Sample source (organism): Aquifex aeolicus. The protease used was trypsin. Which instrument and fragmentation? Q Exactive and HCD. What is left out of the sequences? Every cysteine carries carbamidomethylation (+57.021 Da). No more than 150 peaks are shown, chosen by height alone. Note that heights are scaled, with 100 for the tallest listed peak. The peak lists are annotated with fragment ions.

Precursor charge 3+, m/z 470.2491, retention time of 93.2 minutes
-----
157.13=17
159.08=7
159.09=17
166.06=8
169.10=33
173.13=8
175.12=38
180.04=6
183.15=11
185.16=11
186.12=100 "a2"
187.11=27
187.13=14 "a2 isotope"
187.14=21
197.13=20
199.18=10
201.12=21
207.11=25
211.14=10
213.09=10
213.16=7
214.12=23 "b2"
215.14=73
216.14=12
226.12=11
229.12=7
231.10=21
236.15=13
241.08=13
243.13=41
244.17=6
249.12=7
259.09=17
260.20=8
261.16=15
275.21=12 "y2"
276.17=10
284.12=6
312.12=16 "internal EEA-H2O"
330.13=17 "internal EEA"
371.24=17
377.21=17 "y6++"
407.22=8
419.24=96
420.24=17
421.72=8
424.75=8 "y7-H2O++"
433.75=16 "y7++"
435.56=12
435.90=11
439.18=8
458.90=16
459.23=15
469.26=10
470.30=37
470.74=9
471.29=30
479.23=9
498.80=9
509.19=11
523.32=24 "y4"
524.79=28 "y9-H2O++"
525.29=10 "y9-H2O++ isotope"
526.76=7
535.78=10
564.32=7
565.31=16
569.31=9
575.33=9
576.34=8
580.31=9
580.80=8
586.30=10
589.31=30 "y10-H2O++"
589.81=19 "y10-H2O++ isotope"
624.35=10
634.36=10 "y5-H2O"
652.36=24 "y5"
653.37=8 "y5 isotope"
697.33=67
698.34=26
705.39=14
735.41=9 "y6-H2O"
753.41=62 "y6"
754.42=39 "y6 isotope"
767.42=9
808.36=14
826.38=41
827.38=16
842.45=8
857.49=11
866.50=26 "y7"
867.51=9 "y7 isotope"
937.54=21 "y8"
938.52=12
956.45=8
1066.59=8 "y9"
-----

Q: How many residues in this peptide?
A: Residues: 12.

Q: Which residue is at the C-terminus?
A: K = lysine.

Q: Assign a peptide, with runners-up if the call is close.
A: NVEEALTETFKK
Posterior probability: 0.99